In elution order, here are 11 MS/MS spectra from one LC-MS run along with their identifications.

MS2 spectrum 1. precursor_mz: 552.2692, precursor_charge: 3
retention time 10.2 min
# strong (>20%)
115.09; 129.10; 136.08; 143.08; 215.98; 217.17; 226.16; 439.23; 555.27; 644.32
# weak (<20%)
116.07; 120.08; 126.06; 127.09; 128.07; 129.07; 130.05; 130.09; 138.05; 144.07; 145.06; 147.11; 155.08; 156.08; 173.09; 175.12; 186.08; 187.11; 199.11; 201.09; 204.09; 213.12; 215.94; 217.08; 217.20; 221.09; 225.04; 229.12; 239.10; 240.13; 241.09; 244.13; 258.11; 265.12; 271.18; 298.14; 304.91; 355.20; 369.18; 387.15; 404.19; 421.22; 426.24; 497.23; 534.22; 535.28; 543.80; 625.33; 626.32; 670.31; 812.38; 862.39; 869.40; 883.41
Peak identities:
- y6, 644.32
- b2, 143.08
- b3, 258.11
- b4, 387.15
- b8, 812.38
- b9, 883.41
- y2-18, 201.09
- y6-18, 626.32
- b5-18, 497.23
- b6-17^2, 298.14
- a2, 115.09
Peptide: AADEKPAEAQPKEAEA 90%
Formula: C69H111N19O28
Calculated monoisotopic mass: 1653.7846 Da
Error: +0.7 ppm
Explained intensity: 18%
Organism: Hermetia illucens

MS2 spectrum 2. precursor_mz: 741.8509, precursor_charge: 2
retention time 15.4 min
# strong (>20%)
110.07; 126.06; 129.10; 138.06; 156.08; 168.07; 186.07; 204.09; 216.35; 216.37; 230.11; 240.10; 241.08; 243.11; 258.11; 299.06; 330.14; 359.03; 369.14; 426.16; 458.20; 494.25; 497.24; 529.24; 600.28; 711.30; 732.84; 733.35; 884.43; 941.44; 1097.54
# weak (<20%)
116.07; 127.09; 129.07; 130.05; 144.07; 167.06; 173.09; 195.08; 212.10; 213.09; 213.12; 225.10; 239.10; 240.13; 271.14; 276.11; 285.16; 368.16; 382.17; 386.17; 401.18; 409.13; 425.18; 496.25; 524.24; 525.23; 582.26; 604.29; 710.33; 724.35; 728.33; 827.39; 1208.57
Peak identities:
- y1, 156.08
- y2, 243.11
- y3, 330.14
- y4, 401.18
- y5, 458.20
- y6, 529.24
- y7, 600.28
- y8, 728.33
- y10, 884.43
- y11, 941.44
- y13, 1097.54
- b2, 258.11
- b3, 386.17
- y2-18, 225.10
- y8-18, 710.33
- y8-17, 711.30
- y14-17, 1208.57
- y14-18^2, 604.29
- b2-18, 240.10
- b2-17, 241.08
- b3-18, 368.16
- b3-17, 369.14
- b4-18, 425.18
- b4-17, 426.16
- b5-18, 524.24
- b5-17, 525.23
- b6-17, 582.26
- a2, 230.11
- p-18^2, 732.84
- p-17^2, 733.35
- int. AG, 129.07
- int. QAA, 271.14
- int. QGV, 285.16
- imm. H, 110.07
Peptide: QEQGVGGVQAAGASSH 99%
Formula: C59H95N21O24
Calculated monoisotopic mass: 1481.6859 Da
Error: +0.9 ppm
Explained intensity: 64%
Organism: Hermetia illucens

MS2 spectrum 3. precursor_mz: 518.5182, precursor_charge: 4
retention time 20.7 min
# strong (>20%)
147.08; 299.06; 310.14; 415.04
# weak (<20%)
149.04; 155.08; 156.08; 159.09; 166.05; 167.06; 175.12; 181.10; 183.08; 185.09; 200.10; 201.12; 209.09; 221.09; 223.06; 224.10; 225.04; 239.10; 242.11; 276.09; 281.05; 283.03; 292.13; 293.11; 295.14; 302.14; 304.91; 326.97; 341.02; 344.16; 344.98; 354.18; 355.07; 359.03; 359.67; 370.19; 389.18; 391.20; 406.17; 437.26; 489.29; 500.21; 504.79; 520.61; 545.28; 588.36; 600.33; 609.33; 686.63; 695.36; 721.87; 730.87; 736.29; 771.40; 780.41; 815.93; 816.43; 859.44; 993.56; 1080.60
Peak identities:
- y1, 175.12
- y3, 489.29
- y4, 588.36
- y8, 993.56
- y9, 1080.60
- y10^2, 609.33
- y12^2, 695.36
- y13^2, 730.87
- y14^2, 780.41
- y14^3, 520.61
- y15^2, 815.93
- y16^2, 859.44
- b2, 200.10
- b4, 354.18
- y10-18^2, 600.33
- y13-18^2, 721.87
- y14-18^2, 771.40
- b2-17, 183.08
- imm. W, 159.09
- y15^2 M+1, 816.43
Peptide: AQGPSAVAGDHSGGYKVWKR 90%
Formula: C91H139N29O27
Calculated monoisotopic mass: 2070.0395 Da
Error: +2.0 ppm
Explained intensity: 13%
Organism: Hermetia illucens

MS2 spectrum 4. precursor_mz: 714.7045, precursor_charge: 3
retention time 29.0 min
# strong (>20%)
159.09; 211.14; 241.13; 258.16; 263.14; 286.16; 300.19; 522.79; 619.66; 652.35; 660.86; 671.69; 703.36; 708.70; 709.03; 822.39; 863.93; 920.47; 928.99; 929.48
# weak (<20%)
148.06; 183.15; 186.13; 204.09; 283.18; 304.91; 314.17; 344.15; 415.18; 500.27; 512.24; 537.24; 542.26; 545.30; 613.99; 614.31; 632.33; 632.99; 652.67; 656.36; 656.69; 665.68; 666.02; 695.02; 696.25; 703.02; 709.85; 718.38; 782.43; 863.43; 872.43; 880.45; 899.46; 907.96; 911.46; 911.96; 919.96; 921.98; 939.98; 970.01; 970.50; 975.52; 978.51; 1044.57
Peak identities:
- y1, 148.06
- y8, 880.45
- y11^2, 660.86
- y12^2, 718.38
- y15^2, 872.43
- y16^2, 928.99
- y16^3, 619.66
- y17^2, 978.51
- b2, 286.16
- b7, 822.39
- b15^2, 919.96
- y8-17, 863.43
- y11-17^2, 652.35
- y12-17^2, 709.85
- y15-17^2, 863.93
- y16-17^2, 920.47
- y17-17^2, 970.01
- b15-17^2, 911.46
- b16-17^2, 939.98
- a2, 258.16
- p-18^3, 708.70
- p-17^3, 709.03
- imm. W, 159.09
- b15-17^2 M+1, 911.96
Peptide: WVLGNHDQRRVASRYGVE 90%
Formula: C93H144N32O27
Calculated monoisotopic mass: 2141.0879 Da
Error: +1.8 ppm
Explained intensity: 52%

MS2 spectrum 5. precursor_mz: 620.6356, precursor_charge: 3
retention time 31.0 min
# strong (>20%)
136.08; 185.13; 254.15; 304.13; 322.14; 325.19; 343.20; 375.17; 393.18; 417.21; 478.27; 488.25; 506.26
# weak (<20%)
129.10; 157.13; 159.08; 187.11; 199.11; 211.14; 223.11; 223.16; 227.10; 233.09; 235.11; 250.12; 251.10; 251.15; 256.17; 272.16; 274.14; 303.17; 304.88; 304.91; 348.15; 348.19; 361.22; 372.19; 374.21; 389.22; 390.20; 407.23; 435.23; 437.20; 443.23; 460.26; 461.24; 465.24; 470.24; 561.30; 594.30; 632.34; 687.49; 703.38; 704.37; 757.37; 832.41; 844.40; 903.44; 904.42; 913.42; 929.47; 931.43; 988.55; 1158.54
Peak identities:
- y3, 361.22
- y5, 561.30
- y6, 632.34
- y7, 703.38
- y8, 832.41
- y9, 929.47
- y9^2, 465.24
- b5, 594.30
- b6, 757.37
- b7, 844.40
- b8, 931.43
- b8-18, 913.42
- imm. Y, 136.08
Peptide: [Gln->pyro-Glu]-QRPTQYSSPEAAAEVRS 99%
Formula: C78H122N24O29
Calculated monoisotopic mass: 1858.8810 Da
Error: +2.2 ppm
Explained intensity: 16%
Organism: Hermetia illucens

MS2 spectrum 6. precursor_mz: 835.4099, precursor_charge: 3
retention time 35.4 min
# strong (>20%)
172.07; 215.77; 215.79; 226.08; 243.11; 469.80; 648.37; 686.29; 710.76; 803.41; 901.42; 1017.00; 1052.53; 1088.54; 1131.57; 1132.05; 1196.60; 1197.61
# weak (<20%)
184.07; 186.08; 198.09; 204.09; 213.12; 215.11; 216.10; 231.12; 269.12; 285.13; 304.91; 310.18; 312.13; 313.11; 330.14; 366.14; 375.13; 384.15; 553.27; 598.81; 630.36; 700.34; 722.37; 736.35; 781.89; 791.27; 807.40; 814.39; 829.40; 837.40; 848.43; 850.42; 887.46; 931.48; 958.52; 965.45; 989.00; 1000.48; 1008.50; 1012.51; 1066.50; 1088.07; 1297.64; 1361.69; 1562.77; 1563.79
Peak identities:
- y5, 686.29
- y6, 814.39
- y7, 901.42
- y8, 1000.48
- y10, 1196.60
- y10^2, 598.81
- y11, 1297.64
- y13, 1562.77
- y13^2, 781.89
- y14^2, 850.42
- y17^2, 1017.00
- y18^2, 1052.53
- y20^2, 1131.57
- b2, 172.07
- b3, 243.11
- b4, 330.14
- y17-17^2, 1008.50
- b3-17, 226.08
- b4-18, 312.13
- b4-17, 313.11
- b5-17, 384.15
- b17-17^2, 837.40
- a3, 215.11
- p-18^3, 829.40
- y10 M+1, 1197.61
Peptide: NGASAAGYIHHQTPVVSKHFYGY 99%
Formula: C115H162N32O32
Calculated monoisotopic mass: 2503.2033 Da
Error: +1.8 ppm
Explained intensity: 38%
Organism: Hermetia illucens

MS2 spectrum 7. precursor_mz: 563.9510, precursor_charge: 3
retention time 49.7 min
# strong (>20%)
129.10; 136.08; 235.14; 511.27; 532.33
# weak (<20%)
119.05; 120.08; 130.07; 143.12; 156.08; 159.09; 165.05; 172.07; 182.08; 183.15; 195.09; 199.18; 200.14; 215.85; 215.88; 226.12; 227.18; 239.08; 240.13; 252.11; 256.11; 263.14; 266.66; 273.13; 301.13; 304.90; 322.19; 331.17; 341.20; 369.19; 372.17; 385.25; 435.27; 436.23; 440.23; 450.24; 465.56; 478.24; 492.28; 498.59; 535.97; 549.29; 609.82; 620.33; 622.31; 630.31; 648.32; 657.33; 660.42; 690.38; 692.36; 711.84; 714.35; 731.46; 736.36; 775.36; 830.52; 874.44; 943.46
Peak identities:
- y1, 182.08
- y6, 692.36
- y8, 943.46
- y11^2, 657.33
- y12^2, 714.35
- b2, 263.14
- y11-18^2, 648.32
- a2, 235.14
- int. ALH, 322.19
- int. NWA, 372.17
- int. ALHN, 436.23
- imm. Y, 136.08
- imm. W, 159.09
Peptide: YVNWALHNPKDGIY 90%
Formula: C80H112N20O21
Calculated monoisotopic mass: 1688.8311 Da
Error: +0.0 ppm
Explained intensity: 32%
Organism: Hermetia illucens

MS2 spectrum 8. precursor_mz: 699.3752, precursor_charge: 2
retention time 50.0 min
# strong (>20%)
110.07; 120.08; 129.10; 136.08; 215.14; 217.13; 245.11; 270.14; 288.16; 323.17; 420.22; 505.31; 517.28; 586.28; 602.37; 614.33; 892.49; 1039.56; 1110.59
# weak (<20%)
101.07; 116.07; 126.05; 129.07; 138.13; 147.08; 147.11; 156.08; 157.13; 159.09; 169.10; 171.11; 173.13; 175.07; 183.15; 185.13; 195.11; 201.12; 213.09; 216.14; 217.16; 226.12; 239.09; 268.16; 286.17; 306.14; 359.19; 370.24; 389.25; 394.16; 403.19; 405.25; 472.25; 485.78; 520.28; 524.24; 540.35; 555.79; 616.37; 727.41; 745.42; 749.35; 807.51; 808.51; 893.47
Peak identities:
- y1, 147.11
- y3, 389.25
- y5, 616.37
- y6, 745.42
- y7, 892.49
- y8, 1039.56
- y8^2, 520.28
- y9, 1110.59
- y9^2, 555.79
- b2, 175.07
- b3, 288.16
- b4, 359.19
- y1-18, 129.10
- y6-18, 727.41
- b3-18, 270.14
- a2, 147.08
- imm. F, 120.08
Peptide: SSIAFFENLNKK 99%
Formula: C64H100N16O19
Calculated monoisotopic mass: 1396.7351 Da
Error: +0.6 ppm
Explained intensity: 27%
Organism: Hermetia illucens

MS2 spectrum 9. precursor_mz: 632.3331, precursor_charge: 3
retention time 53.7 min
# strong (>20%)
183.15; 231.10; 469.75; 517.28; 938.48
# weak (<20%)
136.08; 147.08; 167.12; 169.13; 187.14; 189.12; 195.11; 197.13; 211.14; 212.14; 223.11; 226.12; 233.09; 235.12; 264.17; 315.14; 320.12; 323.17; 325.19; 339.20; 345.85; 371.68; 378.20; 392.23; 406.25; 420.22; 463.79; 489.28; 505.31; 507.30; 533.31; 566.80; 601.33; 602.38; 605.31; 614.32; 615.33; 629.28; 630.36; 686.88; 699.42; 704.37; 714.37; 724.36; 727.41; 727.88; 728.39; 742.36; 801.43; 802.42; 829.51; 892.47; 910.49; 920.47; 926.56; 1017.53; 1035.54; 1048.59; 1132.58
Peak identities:
- y2, 231.10
- b2, 235.12
- b6, 629.28
- b6^2, 315.14
- b7, 742.36
- b7^2, 371.68
- b9, 938.48
- b9^2, 469.75
- b10, 1035.54
- b11, 1132.58
- b11^2, 566.80
- b12^2, 615.33
- b14^2, 727.88
- b7-18, 724.36
- b9-18, 920.47
- b10-18, 1017.53
- a7, 714.37
- a9, 910.49
- int. PP-28, 167.12
- int. PV-28, 169.13
- int. LP-28, 183.15
- int. PP, 195.11
- int. PV, 197.13
- int. LP, 211.14
- int. PQ, 226.12
- int. PPQ, 323.17
- int. QPI, 339.20
- int. PPPQ, 420.22
- int. PPPPQ, 517.28
- int. PPQPI, 533.31
- int. PEGAHL, 605.31
- int. PPPQPI, 630.36
Peptide: HPEGAHLPVPPPPQPIPD 99%
Formula: C88H131N23O24
Calculated monoisotopic mass: 1893.9737 Da
Error: +2.0 ppm
Explained intensity: 71%

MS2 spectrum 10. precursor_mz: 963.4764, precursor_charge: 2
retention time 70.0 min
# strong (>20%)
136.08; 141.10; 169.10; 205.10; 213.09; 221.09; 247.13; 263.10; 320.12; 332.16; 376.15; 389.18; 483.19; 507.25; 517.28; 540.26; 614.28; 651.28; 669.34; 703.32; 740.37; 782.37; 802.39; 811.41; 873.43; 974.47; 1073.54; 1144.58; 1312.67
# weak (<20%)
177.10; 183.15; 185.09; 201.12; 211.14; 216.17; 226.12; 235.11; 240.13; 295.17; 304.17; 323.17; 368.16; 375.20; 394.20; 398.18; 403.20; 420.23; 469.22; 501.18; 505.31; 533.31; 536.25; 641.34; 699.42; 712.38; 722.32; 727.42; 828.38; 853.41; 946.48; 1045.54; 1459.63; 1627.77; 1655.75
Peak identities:
- y2, 247.13
- y3, 394.20
- y5, 614.28
- y7, 782.37
- y8, 853.41
- b6, 669.34
- b7, 740.37
- b8, 811.41
- b9, 974.47
- b10, 1073.54
- b11, 1144.58
- b13, 1312.67
- a6, 641.34
- a7, 712.38
- a9, 946.48
- a10, 1045.54
- int. APA, 240.13
- int. GFD, 320.12
- int. PAY, 332.16
- int. YGF, 368.16
- int. PAYG, 389.18
- int. PYH, 398.18
- int. APAY, 403.20
- int. PYHA, 469.22
- int. YGFD, 483.19
- int. PAYGF, 536.25
- int. PYHAA, 540.26
- int. PAYGFD, 651.28
- int. PYHAAY, 703.32
- imm. Y, 136.08
Peptide: SALPYHAAYVAPAYGFDL 99%
Formula: C93H128N20O25
Calculated monoisotopic mass: 1924.9359 Da
Error: +1.2 ppm
Explained intensity: 61%
Organism: Hermetia illucens

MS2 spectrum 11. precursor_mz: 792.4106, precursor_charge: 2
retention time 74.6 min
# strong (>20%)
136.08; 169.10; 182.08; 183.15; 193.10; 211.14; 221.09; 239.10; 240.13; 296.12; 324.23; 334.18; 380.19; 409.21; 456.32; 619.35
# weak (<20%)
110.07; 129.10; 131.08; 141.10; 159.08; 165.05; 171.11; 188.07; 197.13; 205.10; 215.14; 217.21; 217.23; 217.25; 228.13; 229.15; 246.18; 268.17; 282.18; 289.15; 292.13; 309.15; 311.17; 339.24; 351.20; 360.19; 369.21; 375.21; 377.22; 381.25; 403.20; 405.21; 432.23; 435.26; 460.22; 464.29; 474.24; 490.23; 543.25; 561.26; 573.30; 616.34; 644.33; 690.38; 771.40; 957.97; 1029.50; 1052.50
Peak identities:
- y1, 182.08
- y2, 239.10
- y3, 296.12
- y4, 409.21
- y6, 619.35
- y7, 690.38
- b2, 221.09
- b3, 334.18
- b4, 405.21
- b6, 573.30
- a2, 193.10
- a4, 377.22
- int. SA-28, 131.08
- int. AP-28, 141.10
- int. SA, 159.08
- int. AP, 169.10
- int. LG, 171.11
- int. PL-28, 183.15
- int. PL, 211.14
- int. LGG, 228.13
- int. APA, 240.13
- int. LAP, 282.18
- int. APAA, 311.17
- int. PLL, 324.23
- int. SAPL, 369.21
- int. PLLG, 381.25
- int. PAAY, 403.20
- int. PAAYS, 490.23
- int. PAAYSA, 561.26
- imm. Y, 136.08
Peptide: GYLAPAAYSAPLLGGY 99%
Formula: C76H110N16O21
Calculated monoisotopic mass: 1582.8031 Da
Error: +2.2 ppm
Explained intensity: 71%
Organism: Hermetia illucens

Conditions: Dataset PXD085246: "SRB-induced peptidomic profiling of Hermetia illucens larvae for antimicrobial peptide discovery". Material from Hermetia illucens was analysed. Recorded for this sample: material: whole larvae; time: fifth-instar larvae, 24 h after challenge; treatment: untreated control; extract: 8 M urea lysate, ultrafiltration filtrate (peptides). The peptides were not produced by a protease digestion step. Fragmentation: HCD; instrument: Q Exactive HF-X.